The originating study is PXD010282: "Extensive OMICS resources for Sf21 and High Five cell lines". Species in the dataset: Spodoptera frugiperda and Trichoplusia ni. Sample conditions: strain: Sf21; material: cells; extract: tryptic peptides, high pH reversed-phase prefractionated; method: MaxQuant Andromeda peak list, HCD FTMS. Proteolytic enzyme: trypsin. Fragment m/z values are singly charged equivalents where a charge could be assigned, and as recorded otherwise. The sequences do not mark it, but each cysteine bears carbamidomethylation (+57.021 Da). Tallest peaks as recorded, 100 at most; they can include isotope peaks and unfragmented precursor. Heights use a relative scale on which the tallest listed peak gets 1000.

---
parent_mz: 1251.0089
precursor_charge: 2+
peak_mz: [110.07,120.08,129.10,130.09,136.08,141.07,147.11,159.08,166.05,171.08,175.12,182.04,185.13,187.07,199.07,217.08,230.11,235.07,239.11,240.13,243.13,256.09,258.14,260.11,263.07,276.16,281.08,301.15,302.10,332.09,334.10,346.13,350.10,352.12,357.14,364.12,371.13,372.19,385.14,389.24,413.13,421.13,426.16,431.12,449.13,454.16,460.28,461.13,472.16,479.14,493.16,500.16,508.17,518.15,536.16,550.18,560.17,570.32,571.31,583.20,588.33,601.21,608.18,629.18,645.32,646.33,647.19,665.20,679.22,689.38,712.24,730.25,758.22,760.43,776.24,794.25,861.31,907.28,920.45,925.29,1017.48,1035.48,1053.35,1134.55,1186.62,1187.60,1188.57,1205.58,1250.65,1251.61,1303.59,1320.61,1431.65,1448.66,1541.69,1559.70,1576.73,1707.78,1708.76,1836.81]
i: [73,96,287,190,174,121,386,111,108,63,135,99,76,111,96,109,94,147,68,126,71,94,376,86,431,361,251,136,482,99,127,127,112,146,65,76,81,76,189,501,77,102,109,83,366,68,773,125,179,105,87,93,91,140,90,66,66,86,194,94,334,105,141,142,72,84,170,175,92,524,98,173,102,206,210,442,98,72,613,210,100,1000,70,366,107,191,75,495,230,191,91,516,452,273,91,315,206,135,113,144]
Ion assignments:
1035.48 → y9
460.28 → y4
920.45 → y8
689.38 → y6
1320.61 → y12
389.24 → y3
1205.58 → y11
302.10 → b3
1431.65 → y13-NH3
794.25 → b7
263.07 → int(DM[Oxidation])
147.11 → y1
258.14 → y2-H2O
449.13 → b4
1134.55 → y10
276.16 → y2
588.33 → y5
1559.70 → y14-NH3
129.10 → y1-H2O
1448.66 → y13
776.24 → b7-H2O
925.29 → b8
1576.73 → y14
571.31 → y5-NH3
130.09 → y1-NH3
385.14 → b4-CH4SO
472.16 → b5-CH4SO
665.20 → b6
730.25 → b7-CH4SO
235.07 → int(M[Oxidation]S)
1836.81 → y16
518.15 → b5-H2O
301.15 → int(ATQ)
346.13 → int(SEE)
334.10 → int(ADM[Oxidation])
350.10 → int(DM[Oxidation]S)
187.07 → b2
159.08 → a2
217.08 → int(SE)
601.21 → b6-CH4SO
479.14 → int(DM[Oxidation]SE)
1017.48 → y9-H2O
332.09 → int(DM[Oxidation]S-H2O)
199.07 → int(SE-H2O)
230.11 → int(TQ)
508.17 → a5
1303.59 → y12-NH3
536.16 → b5
493.16 → int(M[Oxidation]SEE)
570.32 → y5-H2O
260.11 → int(MQ)
431.12 → b4-H2O
372.19 → int(ATQA)
185.13 → int(AL)
364.12 → int(M[Oxidation]SE)
907.28 → b8-H2O
243.13 → int(LE)
1053.35 → b9
Top candidate: N[Deamidated]ADM[Oxidation]SEEMQQDAVDCATQALEK (high)
Modified residues: deamidation on N1 and oxidation on M4 | Elemental formula: C97H157N27O44S3 | Calculated mass: 2500.0040 Da | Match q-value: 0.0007 | Measured neutral mass: 2500.003 Da | Residues the ladder does not order: N1-A2, C15-A16